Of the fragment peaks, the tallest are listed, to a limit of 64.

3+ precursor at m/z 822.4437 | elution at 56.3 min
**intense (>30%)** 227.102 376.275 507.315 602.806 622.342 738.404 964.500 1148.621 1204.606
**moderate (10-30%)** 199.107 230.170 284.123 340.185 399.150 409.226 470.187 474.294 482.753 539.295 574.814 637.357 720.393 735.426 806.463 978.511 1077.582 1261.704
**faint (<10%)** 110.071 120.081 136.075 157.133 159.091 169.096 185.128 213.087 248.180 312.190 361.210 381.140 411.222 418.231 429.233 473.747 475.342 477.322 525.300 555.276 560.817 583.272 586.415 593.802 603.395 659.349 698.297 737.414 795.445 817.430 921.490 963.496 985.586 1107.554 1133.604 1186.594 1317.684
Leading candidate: (+229.16)-MIYTPEIALPEGDALDMK(+229.16) (confidence 99%)
Modifications: a TMT 6/10/11-plex tag on the N-terminus and a TMT 6/10/11-plex tag on K18; Chemical formula: C105[13C]8H183N21[15N]2O33S2; Calculated mass: 2464.2999 Da; Precursor error: +3.8 ppm; Explained intensity: 82%; Protein's organism: Oceanidesulfovibrio marinus; Observed mass: 2464.309 Da; Stretches of unproven order: P5-E6
Peak identities: 136.075: Imm-Y; 157.133: internal IA-CO; 185.128: internal IA; 199.107: internal TP; 227.102: internal PE; 230.170: cleaved tag; 284.123: internal PEG; 340.185: internal PEI; 361.210: b1; 376.275: y1; 399.150: internal PEGD; 411.222: internal PEIA; 470.187: internal PEGDA; 474.294: b2; 507.315: y2; 583.272: internal PEGDAL; 593.802: y9-H2O++; 602.806: y9++; 622.342: y3; 637.357: b3; 659.349: y10++; 720.393: b4-H2O; 735.426: y4; 738.404: b4; 806.463: y5; 921.490: y6; 964.500: b6; 978.511: y7; 1077.582: b7; 1107.554: y8; 1148.621: b8; 1186.594: y9-H2O; 1204.606: y9; 1261.704: b9; 1317.684: y10

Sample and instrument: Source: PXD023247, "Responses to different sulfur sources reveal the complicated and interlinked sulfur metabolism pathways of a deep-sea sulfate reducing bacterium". Derived from Oceanidesulfovibrio marinus. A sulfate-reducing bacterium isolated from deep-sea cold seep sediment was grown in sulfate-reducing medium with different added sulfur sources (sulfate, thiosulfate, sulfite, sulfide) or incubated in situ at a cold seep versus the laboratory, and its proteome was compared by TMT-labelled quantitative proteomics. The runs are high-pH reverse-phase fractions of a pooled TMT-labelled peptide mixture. Recorded for this sample: run type: fraction series; strain: CS1; material: cells. Proteolysis: trypsin. Fragmentation: HCD; instrument: Q Exactive Plus.